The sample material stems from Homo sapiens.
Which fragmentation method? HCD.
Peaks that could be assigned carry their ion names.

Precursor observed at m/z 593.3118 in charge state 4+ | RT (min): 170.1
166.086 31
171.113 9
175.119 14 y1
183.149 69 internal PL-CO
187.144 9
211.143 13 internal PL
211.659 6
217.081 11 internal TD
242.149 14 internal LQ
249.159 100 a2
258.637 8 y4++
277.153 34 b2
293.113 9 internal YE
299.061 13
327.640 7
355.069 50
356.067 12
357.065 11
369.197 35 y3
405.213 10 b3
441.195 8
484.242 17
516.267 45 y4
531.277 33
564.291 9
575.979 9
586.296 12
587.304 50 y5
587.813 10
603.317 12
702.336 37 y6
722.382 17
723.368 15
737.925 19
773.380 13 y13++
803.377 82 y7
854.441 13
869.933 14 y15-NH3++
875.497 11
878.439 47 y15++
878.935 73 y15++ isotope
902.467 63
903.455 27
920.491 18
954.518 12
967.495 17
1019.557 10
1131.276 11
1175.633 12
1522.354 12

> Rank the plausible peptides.
YLQPLPLTHYELVTDAFGHR 99%

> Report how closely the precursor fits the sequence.
The m/z calculates to 593.3115, so the error is +0.5 ppm.

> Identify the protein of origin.
RNA-binding protein 15 (RBM15, Q96T37), residues 537 to 556.

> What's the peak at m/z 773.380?
The ion y13++ accounts for m/z 773.380: the last 13 residues (THYELVTDAFGHR), charge 2+.

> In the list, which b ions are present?
b2 and b3.